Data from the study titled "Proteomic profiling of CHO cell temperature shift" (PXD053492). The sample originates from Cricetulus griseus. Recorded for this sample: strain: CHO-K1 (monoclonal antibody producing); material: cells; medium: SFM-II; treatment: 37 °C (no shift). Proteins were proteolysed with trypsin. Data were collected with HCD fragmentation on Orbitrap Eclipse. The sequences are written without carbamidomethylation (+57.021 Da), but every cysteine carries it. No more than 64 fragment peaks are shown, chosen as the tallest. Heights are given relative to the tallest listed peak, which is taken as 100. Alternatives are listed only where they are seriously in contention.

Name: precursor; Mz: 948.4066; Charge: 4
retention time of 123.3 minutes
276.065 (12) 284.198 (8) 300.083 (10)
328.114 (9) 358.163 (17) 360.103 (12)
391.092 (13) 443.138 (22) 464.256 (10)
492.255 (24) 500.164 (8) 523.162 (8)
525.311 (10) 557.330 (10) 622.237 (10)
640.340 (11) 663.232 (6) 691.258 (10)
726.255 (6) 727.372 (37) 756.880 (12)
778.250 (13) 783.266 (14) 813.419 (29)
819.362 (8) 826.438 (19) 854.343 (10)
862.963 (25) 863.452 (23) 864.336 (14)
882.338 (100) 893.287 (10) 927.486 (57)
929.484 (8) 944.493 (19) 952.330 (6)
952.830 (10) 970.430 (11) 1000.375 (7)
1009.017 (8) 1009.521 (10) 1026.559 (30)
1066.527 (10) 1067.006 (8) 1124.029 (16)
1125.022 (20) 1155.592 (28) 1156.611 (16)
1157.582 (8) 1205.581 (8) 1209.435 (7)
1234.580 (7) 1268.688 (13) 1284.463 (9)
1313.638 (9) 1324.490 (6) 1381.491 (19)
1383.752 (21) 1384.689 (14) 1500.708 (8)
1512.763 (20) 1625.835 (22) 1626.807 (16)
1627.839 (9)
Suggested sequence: DCDPHTGVPDDDGYDDEYVLEDLEVTVSDHIQK (prob. 0.99)
Mods: only the fixed ones | Elemental formula: C160H236N40O65S | Precursor mass error: -3.7 ppm | Matched intensity: 73% | Bonds covered: 23 of 32 | Observed mass: 3789.597 Da | Order not fixed by the main ion series: D1-C2, P4-T6, P9-D11, E21-D22, H30-K33
Matched peaks:
b2: 276.065
int(PDD): 328.114
int(LED): 358.163
int(DDE): 360.103
b3: 391.092
int(PDDD): 443.138
y8^2: 464.256
int(PHTGV): 492.255
int(PDDDG): 500.164
y4: 525.311
y5: 640.340
b13^2: 691.258
b6: 726.255
y6: 727.372
y13^2: 756.880
b7: 783.266
y14^2: 813.419
y7: 826.438
a8: 854.343
y15^2: 862.963
b8-H2O: 864.336
b8: 882.338
y8: 927.486
y16^2: 944.493
b17^2: 952.330
b17^2+i: 952.830
y25^3: 970.430
y17^2: 1009.017
y9-NH3: 1009.521
y9: 1026.559
y18^2: 1066.527
y19^2: 1124.029
y10: 1155.592
y20^2: 1205.581
b11: 1209.435
y11: 1268.688
b12: 1324.490
b13: 1381.491
y13: 1512.763
y14: 1625.835